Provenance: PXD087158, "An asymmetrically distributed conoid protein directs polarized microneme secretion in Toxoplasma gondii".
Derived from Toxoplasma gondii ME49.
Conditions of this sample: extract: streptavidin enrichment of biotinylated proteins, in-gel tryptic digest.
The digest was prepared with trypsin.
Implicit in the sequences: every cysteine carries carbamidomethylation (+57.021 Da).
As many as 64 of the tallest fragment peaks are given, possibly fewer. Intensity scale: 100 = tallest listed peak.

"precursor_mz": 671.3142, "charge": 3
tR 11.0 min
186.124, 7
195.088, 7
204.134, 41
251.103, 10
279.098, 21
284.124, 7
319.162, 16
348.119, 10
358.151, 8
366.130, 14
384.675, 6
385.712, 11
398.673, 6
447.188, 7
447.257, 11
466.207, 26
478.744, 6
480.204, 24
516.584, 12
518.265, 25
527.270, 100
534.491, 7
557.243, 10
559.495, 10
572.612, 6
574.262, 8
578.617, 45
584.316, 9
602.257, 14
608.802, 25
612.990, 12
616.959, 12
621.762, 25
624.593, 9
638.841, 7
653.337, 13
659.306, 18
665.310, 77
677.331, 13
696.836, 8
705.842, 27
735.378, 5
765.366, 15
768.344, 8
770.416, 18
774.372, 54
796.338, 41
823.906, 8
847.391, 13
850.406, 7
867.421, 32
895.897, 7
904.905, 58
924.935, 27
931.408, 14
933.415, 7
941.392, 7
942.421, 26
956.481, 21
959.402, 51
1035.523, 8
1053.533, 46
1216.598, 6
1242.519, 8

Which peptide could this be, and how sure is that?
* YDSVHGHYPGEVSHKDGK [99%]

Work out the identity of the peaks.
186.124	y2-H2O
195.088	int(HG)
204.134	y2
251.103	a2
279.098	b2
284.124	int(PGE)
319.162	y3
348.119	b3-H2O
358.151	int(GHY)
366.130	b3
385.712	y7^2+
398.673	b7^2+
447.188	b4-H2O
447.257	y4
478.744	y9^2+
480.204	b8^2+
518.265	y10-H2O^2+
527.270	y10^2+
557.243	b10^2+
574.262	a5
578.617	y16^3+
584.316	y5
602.257	b5
608.802	y11^2+
616.959	y17^3+
621.762	b11^2+
653.337	y6-H2O
665.310	precursor-H2O^3+
677.331	y12^2+
696.836	y13-H2O^2+
705.842	y13^2+
765.366	y14-H2O^2+
768.344	a7
770.416	y7
774.372	y14^2+
796.338	b7
823.906	y15^2+
847.391	b15^2+
867.421	y16^2+
895.897	b16-H2O^2+
904.905	b16^2+
924.935	y17^2+
931.408	a8
933.415	b17^2+
941.392	b8-H2O
956.481	y9
959.402	b8
1035.523	y10-H2O
1053.533	y10
1216.598	y11
1242.519	b11